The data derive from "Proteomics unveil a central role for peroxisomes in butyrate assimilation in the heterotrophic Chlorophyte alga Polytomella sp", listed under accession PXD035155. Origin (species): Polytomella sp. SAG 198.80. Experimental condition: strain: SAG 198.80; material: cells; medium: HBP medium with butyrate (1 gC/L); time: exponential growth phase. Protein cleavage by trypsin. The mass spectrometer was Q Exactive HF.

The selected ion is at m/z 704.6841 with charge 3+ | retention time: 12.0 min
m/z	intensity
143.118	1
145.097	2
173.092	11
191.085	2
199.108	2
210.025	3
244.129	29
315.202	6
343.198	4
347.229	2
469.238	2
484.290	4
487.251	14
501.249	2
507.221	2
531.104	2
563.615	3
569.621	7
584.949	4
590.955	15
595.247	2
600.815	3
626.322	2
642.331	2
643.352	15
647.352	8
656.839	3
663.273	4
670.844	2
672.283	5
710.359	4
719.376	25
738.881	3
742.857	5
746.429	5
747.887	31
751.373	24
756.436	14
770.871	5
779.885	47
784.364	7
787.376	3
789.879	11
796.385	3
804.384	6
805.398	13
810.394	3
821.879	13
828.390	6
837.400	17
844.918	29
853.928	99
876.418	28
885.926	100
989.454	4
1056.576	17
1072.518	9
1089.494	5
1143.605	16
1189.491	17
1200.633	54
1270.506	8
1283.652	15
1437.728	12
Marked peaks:
  487.251 y5
  643.352 y6 +R
  756.436 y7 +I
  1056.576 y10 +SNV
  1143.605 y11 +S
  1200.633 y12 +G
  600.815 y12++
  751.373 y15++ +PGM[+15.9949]
  779.885 y16++ +G
  173.092 b2 +TA
  244.129 b3 +A
  343.198 b4 +V
  469.238 y5-H2O
  626.322 y6-NH3
  719.376 y15-CH4SO++
  742.857 y15-NH3++
  747.887 y16-CH4SO++
  828.390 y17-NH3++
  145.097 a2
  315.202 a4
Leading candidate: TAAVPNGPGM[+15.9949]GSSNVIRPGEGK
Estimated confidence: 0.98
Elemental formula: C87H146N28O31S; Calculated monoisotopic mass: 2111.0430 Da; Bonds covered: 11 of 21; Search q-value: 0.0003; Protein: Uncharacterized protein (PPAR00522_LOCUS4648, A0A7S0UPC8); Location: 173-194; Order not fixed by the main ion series: T1-A2, P5-N6, P8-M10, S13-V15, P18-K22